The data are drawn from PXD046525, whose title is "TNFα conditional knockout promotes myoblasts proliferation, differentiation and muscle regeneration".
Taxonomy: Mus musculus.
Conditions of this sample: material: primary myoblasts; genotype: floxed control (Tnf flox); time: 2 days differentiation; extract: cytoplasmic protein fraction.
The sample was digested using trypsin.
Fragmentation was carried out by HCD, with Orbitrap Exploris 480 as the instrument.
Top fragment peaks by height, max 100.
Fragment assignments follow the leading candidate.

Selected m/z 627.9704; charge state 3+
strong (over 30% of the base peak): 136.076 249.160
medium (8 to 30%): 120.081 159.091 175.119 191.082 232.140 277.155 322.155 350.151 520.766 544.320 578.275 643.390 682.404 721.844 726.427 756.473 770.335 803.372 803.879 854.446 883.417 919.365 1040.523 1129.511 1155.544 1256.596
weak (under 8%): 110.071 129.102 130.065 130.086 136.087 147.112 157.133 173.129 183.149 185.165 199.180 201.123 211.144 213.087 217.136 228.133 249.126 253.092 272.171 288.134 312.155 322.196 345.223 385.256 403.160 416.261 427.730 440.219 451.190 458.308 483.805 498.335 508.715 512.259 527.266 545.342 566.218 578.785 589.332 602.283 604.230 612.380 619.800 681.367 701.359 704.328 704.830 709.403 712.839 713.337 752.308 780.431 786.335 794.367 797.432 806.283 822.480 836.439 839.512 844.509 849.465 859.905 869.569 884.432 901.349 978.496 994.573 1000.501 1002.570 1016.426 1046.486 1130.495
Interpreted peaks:
175.12  y1
232.14  y2
345.22  y3
458.31  y4
545.34  y5
682.40  y6
797.43  y7
854.45  y8
427.73  y8++
1040.52  y9
520.77  y9++
1155.54  y10
578.28  y10++
1256.60  y11
721.84  y12++
803.37  y13++
859.91  y14++
277.16  b2
440.22  b3
836.44  y8-H2O
512.26  y9-NH3++
619.80  y11-H2O++
712.84  y12-H2O++
713.34  y12-NH3++
794.37  y13-H2O++
249.16  a2
173.13  int SL-CO
201.12  int SL
253.09  int DH
288.13  int WT
322.16  int YW-CO
350.15  int YW
403.16  int WTD
110.07  immonium H
136.08  immonium Y
159.09  immonium W
803.88  y13++ 13C
Candidate peptides: {"YLYWTDWGDHSLIGR": 0.99}
Modifications: none
Chemical formula: C89H120N22O24
Theoretical neutral mass: 1880.8846 Da
Error: +2.5 ppm
Intensity explained: 58%
Backbone bonds with an ion: 14 of 14
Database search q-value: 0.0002
Protein: Prolow-density lipoprotein receptor-related protein 1 (Lrp1, Q91ZX7)
Neutral mass: 1880.889 Da
Specificity: one end was not made by the enzyme
Stretches of unproven order: none